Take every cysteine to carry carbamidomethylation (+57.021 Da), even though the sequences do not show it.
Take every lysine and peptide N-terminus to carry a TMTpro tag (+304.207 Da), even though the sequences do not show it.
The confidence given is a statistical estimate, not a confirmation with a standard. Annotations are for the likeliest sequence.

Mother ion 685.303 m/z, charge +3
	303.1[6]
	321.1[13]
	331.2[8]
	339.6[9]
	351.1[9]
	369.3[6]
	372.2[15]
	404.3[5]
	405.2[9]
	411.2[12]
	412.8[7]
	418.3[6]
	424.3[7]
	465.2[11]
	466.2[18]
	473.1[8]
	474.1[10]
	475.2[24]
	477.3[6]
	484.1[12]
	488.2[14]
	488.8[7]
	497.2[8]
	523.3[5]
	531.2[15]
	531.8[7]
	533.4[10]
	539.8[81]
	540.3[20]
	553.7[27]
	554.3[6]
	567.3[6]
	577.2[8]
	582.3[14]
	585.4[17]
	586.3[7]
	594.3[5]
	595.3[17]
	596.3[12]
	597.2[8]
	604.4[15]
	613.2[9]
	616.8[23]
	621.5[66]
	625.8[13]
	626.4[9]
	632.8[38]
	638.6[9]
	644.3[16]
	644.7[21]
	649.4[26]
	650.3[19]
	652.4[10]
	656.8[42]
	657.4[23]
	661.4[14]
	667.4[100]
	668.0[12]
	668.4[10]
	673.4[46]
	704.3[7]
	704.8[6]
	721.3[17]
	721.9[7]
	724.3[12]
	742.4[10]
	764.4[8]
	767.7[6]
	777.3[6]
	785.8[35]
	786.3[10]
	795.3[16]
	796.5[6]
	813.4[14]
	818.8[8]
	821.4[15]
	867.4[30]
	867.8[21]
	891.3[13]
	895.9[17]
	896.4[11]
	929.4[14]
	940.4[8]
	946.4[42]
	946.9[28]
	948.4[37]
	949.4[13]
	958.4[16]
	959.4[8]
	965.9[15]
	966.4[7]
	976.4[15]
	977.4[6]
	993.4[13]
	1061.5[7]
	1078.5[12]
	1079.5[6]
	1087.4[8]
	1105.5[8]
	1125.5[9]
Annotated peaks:
y4-H2O: 303.1
y4: 321.1
b1: 404.3
y5: 484.1
b2: 533.4
b7 2+: 539.8
y6-H2O: 595.3
b3: 604.4
y6: 613.2
b8 2+: 621.5
b9 2+: 656.8
b4: 661.4
b10 2+: 721.3
y7: 742.4
b11 2+: 785.8
y8: 813.4
b5: 821.4
b12 2+: 867.4
b13 2+: 895.9
b14 2+: 946.4
y9: 976.4
y9 iso1: 977.4
b7-NH3: 1061.5
b7: 1078.5
b7 iso1: 1079.5
y10-H2O: 1087.4
y10: 1105.5
Match: VEAGCQEYAEEYGTGS
Estimated confidence: strong, 90%
Not ruled out: -
Calculated mass: 2052.8907 Da
Precursor neutral mass: 2052.887 Da
Residues the ladder does not order: G15-S16

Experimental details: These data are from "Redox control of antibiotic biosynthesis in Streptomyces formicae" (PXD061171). Biological source: Streptomyces formicae. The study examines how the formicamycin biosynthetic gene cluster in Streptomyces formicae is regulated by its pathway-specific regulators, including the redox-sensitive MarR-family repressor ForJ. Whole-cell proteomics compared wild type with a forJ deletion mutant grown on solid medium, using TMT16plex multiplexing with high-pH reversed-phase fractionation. Recorded for this sample: material: whole-cell biomass; medium: SFM agar; time: 5 days growth. The protein sample was treated with trypsin for digestion. The instrument was Orbitrap Eclipse, and the fragmentation method was CID. Low-resolution MS/MS; allow 0.5 m/z on fragment masses.